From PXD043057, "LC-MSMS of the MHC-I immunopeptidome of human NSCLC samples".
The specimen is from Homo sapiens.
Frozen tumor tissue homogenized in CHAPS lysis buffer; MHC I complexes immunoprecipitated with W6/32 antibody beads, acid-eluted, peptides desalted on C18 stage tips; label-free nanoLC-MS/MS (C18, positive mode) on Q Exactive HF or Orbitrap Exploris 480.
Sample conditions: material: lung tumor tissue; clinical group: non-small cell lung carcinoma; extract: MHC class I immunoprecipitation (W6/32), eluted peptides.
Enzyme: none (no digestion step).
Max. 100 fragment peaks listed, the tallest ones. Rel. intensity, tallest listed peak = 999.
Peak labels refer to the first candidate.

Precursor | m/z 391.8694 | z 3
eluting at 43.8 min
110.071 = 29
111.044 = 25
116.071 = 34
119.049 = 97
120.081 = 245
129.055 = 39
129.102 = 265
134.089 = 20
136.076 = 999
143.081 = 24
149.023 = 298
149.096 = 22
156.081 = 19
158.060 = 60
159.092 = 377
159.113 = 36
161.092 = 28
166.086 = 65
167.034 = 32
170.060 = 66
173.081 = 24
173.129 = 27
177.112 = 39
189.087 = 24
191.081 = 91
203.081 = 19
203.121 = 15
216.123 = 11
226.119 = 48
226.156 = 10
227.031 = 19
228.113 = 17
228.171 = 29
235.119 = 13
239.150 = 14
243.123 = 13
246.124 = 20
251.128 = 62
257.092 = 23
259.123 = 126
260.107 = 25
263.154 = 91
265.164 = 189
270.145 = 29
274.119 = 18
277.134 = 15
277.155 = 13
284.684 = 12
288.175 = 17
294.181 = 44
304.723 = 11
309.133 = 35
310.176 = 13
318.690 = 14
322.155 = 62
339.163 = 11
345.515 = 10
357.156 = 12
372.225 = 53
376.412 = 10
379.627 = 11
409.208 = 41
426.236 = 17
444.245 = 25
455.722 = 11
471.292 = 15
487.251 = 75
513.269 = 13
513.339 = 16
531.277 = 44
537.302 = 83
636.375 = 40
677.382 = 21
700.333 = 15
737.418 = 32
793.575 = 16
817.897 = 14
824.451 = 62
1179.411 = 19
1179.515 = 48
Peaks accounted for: imm(F) at 120.08; imm(Y) at 136.08; imm(W) at 159.09; int ST-CO at 161.09; y1 at 166.09; int ST at 189.09; int VK at 228.17; int WS-CO at 246.12; int WS at 274.12; y2-NH3 at 277.16; y2 at 294.18; y5-NH3^2 at 310.18; y5^2 at 318.69; a2 at 322.16; int KDK at 372.23; y3 at 409.21; int TVKD at 444.25; int VKDK at 471.29; y4 at 537.30; y5 at 636.38; y6 at 737.42; y7 at 824.45
Peptide matches:
- YWSTVKDKF 0.99
Modified residues: none
Chemical formula: C57H80N12O15
Calculated monoisotopic mass: 1172.5866 Da
Protein match: Apolipoprotein C-III (APOC3, P02656)
Position in protein: 73-81
Protein's organism: Homo sapiens
Order not shown by the fragments: Y1-W2